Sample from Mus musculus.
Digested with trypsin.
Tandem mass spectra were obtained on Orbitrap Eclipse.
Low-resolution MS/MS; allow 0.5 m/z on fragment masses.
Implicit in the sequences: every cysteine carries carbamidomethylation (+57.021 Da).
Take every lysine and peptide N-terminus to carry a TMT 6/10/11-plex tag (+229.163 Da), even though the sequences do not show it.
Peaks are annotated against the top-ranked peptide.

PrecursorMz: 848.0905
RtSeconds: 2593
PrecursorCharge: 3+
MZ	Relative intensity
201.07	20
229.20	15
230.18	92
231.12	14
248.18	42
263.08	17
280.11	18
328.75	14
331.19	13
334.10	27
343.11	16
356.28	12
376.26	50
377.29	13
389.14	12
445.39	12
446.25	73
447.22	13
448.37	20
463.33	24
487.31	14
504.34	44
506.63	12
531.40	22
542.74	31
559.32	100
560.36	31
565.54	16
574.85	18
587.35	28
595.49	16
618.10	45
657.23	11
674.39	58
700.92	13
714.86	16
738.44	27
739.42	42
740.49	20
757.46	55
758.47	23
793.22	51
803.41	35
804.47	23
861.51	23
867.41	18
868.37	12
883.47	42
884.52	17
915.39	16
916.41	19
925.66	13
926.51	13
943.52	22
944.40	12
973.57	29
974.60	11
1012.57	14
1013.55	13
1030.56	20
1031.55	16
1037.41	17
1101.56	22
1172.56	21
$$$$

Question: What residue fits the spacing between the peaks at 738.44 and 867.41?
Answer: The gap is 128.97, which matches glutamate (E), residue mass 129.04.

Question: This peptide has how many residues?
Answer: Peptide length = 19 residues.

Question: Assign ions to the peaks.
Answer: 376.26: y1 | 504.34: y2 | 738.44: y4 | 867.41: y5 | 1037.41: y7 | 331.19: b1 | 446.25: b2 | 559.32: b3 | 757.46: b5 | 943.52: b6 | 1030.56: b7 | 1101.56: b8 | 1172.56: b9 | 487.31: y2-NH3 | 739.42: b5-H2O | 1012.57: b7-H2O | 531.40: a3 | 377.29: y1 isotope | 447.22: b2 isotope | 560.36: b3 isotope | 740.49: b5-H2O isotope | 758.47: b5 isotope | 868.37: y5 isotope | 944.40: b6 isotope | 1031.55: b7 isotope

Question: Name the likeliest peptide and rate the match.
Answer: TDLPTWSAAM[Oxidation]DAGLESM[Oxidation]QK, 99%

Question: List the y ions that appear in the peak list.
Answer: y1, y2, y4, y5 and y7.